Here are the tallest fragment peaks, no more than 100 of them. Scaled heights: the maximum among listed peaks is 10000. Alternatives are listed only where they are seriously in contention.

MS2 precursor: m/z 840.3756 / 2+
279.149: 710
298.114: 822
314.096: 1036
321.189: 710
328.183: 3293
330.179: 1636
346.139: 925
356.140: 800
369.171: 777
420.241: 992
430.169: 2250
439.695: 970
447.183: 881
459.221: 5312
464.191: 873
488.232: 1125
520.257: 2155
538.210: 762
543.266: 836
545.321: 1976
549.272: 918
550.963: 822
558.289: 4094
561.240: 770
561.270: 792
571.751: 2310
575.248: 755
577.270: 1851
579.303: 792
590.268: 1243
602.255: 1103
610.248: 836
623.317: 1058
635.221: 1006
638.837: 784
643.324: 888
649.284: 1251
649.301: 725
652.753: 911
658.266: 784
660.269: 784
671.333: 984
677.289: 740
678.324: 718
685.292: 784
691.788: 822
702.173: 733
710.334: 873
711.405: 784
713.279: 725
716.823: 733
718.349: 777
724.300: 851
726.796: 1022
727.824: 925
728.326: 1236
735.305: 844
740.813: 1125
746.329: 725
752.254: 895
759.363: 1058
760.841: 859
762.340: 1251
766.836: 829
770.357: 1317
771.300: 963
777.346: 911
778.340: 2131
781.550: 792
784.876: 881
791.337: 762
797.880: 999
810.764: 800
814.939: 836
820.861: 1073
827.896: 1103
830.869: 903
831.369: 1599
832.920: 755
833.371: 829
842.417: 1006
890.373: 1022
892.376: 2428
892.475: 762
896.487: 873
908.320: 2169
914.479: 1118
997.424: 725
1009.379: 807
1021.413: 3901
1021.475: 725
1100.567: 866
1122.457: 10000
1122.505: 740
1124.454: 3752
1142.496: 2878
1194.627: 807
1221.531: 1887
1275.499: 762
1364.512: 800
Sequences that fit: {"VLDMVTEDQEDMVR": "99%"}
PTMs: none
Formula: C68H114N18O27S2
Share of listed intensity explained: 34%
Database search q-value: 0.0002
Observed mass: 1678.737 Da
Peak assignments: 328.183 b3, 346.139 DMV internal, 447.183 DMVT internal, 459.221 b4, 520.257 y4, 558.289 b5, 602.255 y10-H2O++, 649.284 y5, 770.357 b7-H2O, 777.346 y6, 831.369 parent-H2O++, 892.376 y7, 1021.413 y8, 1122.457 y9, 1142.496 b10-H2O, 1221.531 y10

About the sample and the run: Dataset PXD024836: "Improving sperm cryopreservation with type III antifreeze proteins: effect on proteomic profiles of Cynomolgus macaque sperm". The study asks how antifreeze protein III (AFP III) protects cynomolgus macaque sperm during cryopreservation. Sperm proteomes of three groups were compared: fresh sperm, sperm frozen-thawed without AFP III, and sperm frozen-thawed with 0.1 µg/ml AFP III. Washed sperm were sonicated in lysis buffer, and protein was quantified by BCA and digested with trypsin. Peptides were separated on a 25 cm C18 column with a nanoElute UHPLC and analysed label-free on a timsTOF Pro in PASEF mode. Sample conditions: organism: Macaca fascicularis; material: sperm. The protease here was trypsin. For these measurements the instrument was timsTOF Pro.